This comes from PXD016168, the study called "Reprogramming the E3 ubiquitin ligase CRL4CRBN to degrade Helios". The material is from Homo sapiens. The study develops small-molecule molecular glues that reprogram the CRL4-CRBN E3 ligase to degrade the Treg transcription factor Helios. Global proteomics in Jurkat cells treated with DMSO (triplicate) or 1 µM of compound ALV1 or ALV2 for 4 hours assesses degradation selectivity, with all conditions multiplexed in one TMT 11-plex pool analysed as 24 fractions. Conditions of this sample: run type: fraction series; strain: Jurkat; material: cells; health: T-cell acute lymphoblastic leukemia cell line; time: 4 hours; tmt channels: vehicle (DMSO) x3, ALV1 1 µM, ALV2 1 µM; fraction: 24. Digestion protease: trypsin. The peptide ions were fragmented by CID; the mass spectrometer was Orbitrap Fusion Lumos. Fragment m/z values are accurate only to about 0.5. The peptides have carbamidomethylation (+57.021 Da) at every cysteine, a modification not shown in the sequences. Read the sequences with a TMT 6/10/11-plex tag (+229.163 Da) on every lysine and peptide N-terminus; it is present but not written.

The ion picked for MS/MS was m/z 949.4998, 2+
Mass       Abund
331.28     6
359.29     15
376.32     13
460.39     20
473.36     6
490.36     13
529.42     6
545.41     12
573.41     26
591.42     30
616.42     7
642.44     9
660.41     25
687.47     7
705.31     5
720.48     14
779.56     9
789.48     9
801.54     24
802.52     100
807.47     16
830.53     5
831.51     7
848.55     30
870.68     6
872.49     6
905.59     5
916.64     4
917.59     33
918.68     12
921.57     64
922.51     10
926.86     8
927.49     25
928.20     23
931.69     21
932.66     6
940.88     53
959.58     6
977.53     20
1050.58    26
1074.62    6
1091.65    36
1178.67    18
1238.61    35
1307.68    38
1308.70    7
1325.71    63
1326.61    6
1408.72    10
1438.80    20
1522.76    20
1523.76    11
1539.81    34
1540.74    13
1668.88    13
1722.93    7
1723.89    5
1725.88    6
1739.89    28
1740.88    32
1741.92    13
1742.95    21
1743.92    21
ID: ETLSFNEQETNK (confidence 99%)
PTMs: only the fixed ones
Monoisotopic mass: 1896.9835 Da
Precursor error: +0.8 ppm
Cleavages seen: 11 of 11
Species: Homo sapiens
Assignments:
m/z 331.28: a1
m/z 359.29: b1
m/z 376.32: y1
m/z 460.39: b2
m/z 473.36: y2-NH3
m/z 490.36: y2
m/z 545.41: a3
m/z 573.41: b3
m/z 591.42: y3
m/z 642.44: b4-H2O
m/z 660.41: b4
m/z 720.48: y4
m/z 779.56: a5
m/z 789.48: b5-H2O
m/z 807.47: b5
m/z 830.53: y5-H2O
m/z 831.51: y5-NH3
m/z 848.55: y5
m/z 921.57: b6
m/z 922.51: b6+i
m/z 940.88: p-H2O^2
m/z 959.58: y6-H2O
m/z 977.53: y6
m/z 1050.58: b7
m/z 1074.62: y7-NH3
m/z 1091.65: y7
m/z 1178.67: b8
m/z 1238.61: y8
m/z 1307.68: b9
m/z 1325.71: y9
m/z 1326.61: y9+i
m/z 1408.72: b10
m/z 1438.80: y10
m/z 1522.76: b11
m/z 1523.76: b11+i
m/z 1539.81: y11
m/z 1540.74: y11+i